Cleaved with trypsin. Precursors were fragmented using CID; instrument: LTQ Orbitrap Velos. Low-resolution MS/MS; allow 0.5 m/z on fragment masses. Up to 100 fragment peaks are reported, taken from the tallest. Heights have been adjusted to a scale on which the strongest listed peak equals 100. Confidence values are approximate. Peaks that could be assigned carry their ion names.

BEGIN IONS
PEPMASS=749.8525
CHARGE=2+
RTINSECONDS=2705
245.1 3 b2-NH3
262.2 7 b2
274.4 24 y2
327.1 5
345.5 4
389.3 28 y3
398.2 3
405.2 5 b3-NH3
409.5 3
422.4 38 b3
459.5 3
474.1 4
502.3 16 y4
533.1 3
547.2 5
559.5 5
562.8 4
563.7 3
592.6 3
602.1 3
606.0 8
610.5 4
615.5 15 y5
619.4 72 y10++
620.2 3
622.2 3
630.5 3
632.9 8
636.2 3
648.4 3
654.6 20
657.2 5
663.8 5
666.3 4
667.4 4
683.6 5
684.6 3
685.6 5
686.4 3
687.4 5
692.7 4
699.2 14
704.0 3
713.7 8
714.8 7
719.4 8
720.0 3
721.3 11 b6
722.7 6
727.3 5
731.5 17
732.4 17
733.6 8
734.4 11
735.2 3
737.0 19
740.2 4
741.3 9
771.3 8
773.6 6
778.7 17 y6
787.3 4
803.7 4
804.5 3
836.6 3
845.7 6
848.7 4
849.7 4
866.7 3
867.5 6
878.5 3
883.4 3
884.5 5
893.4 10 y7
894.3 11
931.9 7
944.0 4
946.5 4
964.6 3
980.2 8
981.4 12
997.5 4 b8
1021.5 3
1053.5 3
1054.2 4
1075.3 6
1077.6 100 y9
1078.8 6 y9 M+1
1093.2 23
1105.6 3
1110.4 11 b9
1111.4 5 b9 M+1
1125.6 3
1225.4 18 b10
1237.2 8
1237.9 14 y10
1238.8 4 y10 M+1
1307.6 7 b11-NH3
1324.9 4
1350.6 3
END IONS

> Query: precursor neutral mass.
From (m/z − 1.00728) × 2 we get 1497.690 Da.

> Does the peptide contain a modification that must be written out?
Yes, as follows: carbamidomethylation on C3.

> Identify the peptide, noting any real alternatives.
- FNC[Carbamidomethyl]PSDYLIDVR, probability 99%